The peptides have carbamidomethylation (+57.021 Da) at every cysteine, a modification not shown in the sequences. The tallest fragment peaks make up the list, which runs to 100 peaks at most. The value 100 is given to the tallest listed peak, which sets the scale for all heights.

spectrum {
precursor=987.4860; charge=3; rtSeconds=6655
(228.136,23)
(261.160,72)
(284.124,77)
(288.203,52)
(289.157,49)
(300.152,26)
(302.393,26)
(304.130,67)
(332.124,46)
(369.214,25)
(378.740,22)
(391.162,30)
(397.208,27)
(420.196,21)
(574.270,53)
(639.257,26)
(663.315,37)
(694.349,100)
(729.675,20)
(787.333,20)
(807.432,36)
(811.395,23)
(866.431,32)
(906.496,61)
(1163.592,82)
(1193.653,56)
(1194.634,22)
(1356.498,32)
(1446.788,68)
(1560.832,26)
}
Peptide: (ac)-FVMTAASCFQSQNPGVSTVVLGAYDLR
P(correct): 0.40
Other candidates: anything else (prob. 0.60)
Precursor neutral mass: 2959.436 Da
What each peak is: 261.16 = a2, 288.20 = y2, 289.16 = b2, 304.13 = internal MTA, 420.20 = b3, 574.27 = b5-H2O, 663.32 = b6, 694.35 = y6, 807.43 = y7, 906.50 = y8, 1193.65 = y11, 1446.79 = y14, 1560.83 = y15

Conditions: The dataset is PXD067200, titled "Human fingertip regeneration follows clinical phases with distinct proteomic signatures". The sample material stems from Homo sapiens. Conditions of this sample: material: wound fluid; clinical group: fingertip amputation wound; treatment: silicone finger cap. For digestion, trypsin was used. MS/MS acquired on Q Exactive HF.